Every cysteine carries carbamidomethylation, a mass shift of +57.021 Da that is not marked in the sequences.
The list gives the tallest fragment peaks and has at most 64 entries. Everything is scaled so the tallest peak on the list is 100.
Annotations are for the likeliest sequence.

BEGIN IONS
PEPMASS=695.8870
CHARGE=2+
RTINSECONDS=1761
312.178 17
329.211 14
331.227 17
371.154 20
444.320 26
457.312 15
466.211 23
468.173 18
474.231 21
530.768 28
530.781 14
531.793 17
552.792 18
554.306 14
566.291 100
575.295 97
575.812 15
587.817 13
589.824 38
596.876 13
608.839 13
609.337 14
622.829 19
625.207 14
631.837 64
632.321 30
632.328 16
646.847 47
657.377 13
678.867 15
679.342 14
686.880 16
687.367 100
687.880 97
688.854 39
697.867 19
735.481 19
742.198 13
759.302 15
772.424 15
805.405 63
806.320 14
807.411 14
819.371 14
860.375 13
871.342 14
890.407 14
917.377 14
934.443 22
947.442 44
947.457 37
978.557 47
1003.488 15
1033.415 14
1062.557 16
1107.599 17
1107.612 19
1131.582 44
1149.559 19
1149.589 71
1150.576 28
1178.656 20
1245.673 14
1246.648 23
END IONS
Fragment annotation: y4 (444.320), b4 (457.312), b8^2 (474.231), b9^2 (530.768), b10^2 (566.291), y10^2 (575.295), b11^2 (622.829), y11^2 (631.837), p-H2O^2 (686.880), p-NH3^2 (687.367), y7 (805.405), y8 (934.443), b8 (947.457), y9 (1062.557), b10 (1131.582), y10 (1149.589)
Hits:
- KISKEDMDLAIK (very strong, 99%)
Modified residues: none
Chemical formula: C60H107N15O20S
Error: +4.1 ppm
Intensity explained: 42%
Bonds covered: 9 of 11
Source protein: Archaeal histone A (NEF87_000915, A0ABY6HML1)
Organism: Candidatus Lokiarchaeum
Neutral mass: 1389.759 Da
Residues whose order the peaks leave open: D6-D8

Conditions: The sample was prepared from Candidatus Lokiarchaeum ossiferum. Conditions of this sample: material: formaldehyde-crosslinked cell lysate; treatment: anti-Lokiactin antibody pull-down; extract: immunoprecipitation, on-bead digest. Enzyme: trypsin. MS/MS acquired on timsTOF HT.